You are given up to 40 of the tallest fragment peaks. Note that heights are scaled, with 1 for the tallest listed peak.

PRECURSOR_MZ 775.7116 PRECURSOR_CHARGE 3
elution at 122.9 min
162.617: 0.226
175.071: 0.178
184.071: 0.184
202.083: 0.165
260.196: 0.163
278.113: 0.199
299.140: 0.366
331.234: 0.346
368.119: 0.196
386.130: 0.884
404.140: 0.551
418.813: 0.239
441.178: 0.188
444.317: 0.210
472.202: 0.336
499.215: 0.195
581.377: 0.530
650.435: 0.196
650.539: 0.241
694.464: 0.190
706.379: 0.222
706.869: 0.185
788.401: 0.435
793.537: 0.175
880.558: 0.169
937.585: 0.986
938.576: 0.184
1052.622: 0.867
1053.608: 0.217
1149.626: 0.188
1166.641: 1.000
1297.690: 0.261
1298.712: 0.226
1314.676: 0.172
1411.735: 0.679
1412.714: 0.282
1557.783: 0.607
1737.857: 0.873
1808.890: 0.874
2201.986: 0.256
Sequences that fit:
1. DSNSLAYYNMNN(deam)GSVIHLALK, 95%
Modifications: deamidation on N12
Molecular formula: C101H157N27O34S
Explained intensity: 74%
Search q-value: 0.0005
Marked peaks:
260.20: y2+
331.23: y3+
444.32: y4+
581.38: y5+
694.46: y6+
793.54: y7+
880.56: y8+
937.59: y9+
1052.62: y10+
1166.64: y11+
1297.69: y12+
1411.74: y13+
706.38: y13++
1737.86: y15+
1808.89: y16+
404.14: b4+
1149.63: y11-NH3+
1557.78: y14-NH3+
386.13: b4-H2O+
499.22: b5-H2O+
175.07: a2+
184.07: int. SN-H2O
202.08: int. SN
278.11: int. YN
441.18: int. YYN

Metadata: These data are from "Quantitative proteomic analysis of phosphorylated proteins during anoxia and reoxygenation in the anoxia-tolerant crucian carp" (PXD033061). Biological source: Carassius carassius. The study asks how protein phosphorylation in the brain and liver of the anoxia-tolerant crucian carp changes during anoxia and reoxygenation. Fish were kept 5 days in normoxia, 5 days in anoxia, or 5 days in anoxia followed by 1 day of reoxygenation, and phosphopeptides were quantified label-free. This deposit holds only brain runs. Sample details: material: brain; extract: phosphopeptides (TiO2 enrichment). The protease used was trypsin. Acquisition instrument: Q Exactive.